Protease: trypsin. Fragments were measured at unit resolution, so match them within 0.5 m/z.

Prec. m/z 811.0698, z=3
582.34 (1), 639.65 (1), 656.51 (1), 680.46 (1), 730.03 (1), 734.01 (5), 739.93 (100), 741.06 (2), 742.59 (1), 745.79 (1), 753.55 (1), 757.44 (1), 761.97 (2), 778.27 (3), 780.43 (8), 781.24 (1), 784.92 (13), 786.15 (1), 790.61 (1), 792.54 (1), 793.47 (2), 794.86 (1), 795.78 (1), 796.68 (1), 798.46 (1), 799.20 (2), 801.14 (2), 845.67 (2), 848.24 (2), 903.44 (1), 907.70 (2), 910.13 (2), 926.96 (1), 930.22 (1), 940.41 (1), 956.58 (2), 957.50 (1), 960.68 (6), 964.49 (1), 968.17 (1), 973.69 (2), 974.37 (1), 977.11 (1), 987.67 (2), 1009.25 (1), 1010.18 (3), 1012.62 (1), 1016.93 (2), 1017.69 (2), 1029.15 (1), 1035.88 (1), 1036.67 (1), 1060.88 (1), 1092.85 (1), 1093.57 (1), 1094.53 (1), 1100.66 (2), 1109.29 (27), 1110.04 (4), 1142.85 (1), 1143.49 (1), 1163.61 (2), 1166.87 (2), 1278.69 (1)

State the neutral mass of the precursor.
Applying (m/z − 1.00728) × 3 yields 2430.188 Da.

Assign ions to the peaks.
910.13  y15++
960.68  y16++ +T
1109.29  y19++ +PSL
739.93  y19+++
1166.87  y20++ +D
778.27  y20+++
801.14  y13-H2O++

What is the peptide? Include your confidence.
VDPSLTEAEIKEYFETFGEVK
Estimated confidence: very strong

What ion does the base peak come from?
mz=739.93; ion=y19+++; description=the last 19 residues (PSLTEAEIKEYFETFGEVK), charge 3+

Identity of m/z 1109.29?
m/z 1109.29 is identified as y19++, representing the last 19 residues (PSLTEAEIKEYFETFGEVK), charge 2+.

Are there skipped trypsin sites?
Number missed: 1, directly after K11.

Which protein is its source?
Heterogeneous nuclear ribonucleoprotein A/B (CGI_10020922, K1PNI6), residues 150 to 170 (shared; other genes: 5).